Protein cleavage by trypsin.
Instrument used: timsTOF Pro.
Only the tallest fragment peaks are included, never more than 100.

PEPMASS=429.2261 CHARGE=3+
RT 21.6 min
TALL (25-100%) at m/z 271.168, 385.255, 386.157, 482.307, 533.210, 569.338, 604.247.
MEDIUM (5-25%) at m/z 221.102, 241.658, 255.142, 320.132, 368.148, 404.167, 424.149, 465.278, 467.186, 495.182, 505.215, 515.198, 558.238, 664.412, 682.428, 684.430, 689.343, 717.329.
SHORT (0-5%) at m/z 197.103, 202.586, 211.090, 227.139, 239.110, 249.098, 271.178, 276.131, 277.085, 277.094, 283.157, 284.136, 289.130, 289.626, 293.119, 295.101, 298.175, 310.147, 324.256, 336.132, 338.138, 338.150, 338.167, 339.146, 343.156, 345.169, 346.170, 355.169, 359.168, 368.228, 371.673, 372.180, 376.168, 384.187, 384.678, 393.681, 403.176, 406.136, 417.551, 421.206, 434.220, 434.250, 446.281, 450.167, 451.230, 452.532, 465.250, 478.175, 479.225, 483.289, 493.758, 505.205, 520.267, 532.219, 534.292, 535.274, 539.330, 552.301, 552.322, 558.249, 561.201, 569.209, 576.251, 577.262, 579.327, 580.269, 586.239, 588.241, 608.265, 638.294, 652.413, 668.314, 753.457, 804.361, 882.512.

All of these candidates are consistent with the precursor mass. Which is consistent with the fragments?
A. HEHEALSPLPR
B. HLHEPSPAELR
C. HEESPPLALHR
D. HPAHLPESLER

A

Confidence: 99%
Peak identities:
y3	385.255
y4	482.307
y4++	241.658
y5	569.338
y6	682.428
y7	753.457
b3	404.167
b3++	202.586
b4	533.210
b5	604.247
b6	717.329
b6++	359.168
b7	804.361
y2-NH3	255.142
y3-NH3	368.228
y4-NH3	465.278
y6-H2O	664.412
b2-H2O	249.098
b3-H2O	386.157
b4-H2O	515.198
b5-H2O	586.239
b7-H2O++	393.681
a2	239.110
a3	376.168
a4	505.215
a5	576.251
internal-LSP	298.175
internal-HEAL	451.230
internal-EHEA	467.186